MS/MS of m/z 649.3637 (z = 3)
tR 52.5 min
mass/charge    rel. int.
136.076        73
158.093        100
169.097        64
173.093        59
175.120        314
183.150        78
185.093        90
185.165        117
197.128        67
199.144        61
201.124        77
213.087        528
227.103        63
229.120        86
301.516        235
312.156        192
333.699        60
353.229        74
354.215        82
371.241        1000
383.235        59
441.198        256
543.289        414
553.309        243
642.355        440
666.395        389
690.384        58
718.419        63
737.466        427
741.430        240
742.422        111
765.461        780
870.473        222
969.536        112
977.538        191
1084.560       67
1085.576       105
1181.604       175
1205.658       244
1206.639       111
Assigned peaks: {"y(1)+ +R": 175.120, "y(3)+ +PV": 371.241, "y(5)+ +GD": 543.289, "y(6)+ +V": 642.355, "y(7)+ +V": 741.430, "y(8)+ +E": 870.473, "y(9)+ +V": 969.536, "y(10)+ +D": 1084.560, "y(11)+ +P": 1181.604, "b(5)+": 553.309, "b(6)+ +L": 666.395, "b(6)++": 333.699, "b(7)+ +V": 765.461, "b(7)++": 383.235, "b(9)+ +PD": 977.538, "b(11)+ +VE": 1205.658, "y(1)-NH3+": 158.093, "y(3)-H2O+": 353.229, "y(3)-NH3+": 354.215, "a(7)+": 737.466, "int(PD-CO)": 185.093, "int(VP)": 197.128, "int(VV)": 199.144, "int(VE-CO)": 201.124, "int(PD)": 213.087, "int(PE)": 227.103, "int(VE)": 229.120, "int(VPD)": 312.156, "int(PDVE)": 441.198}
Candidates, best first:
1) ARVPELVPDVEVVGDPVR | 99%
Modified residues: none
Elemental formula: C86H144N24O27
Monoisotopic mass: 1945.0633 Da
Share of listed intensity explained: 87%
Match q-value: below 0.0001
Protein's organism: Streptomyces peucetius

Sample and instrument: The sample was sourced from Streptomyces peucetius subsp. caesius. The digestion used trypsin. Tandem mass spectra were obtained on Q Exactive HF by means of HCD fragmentation.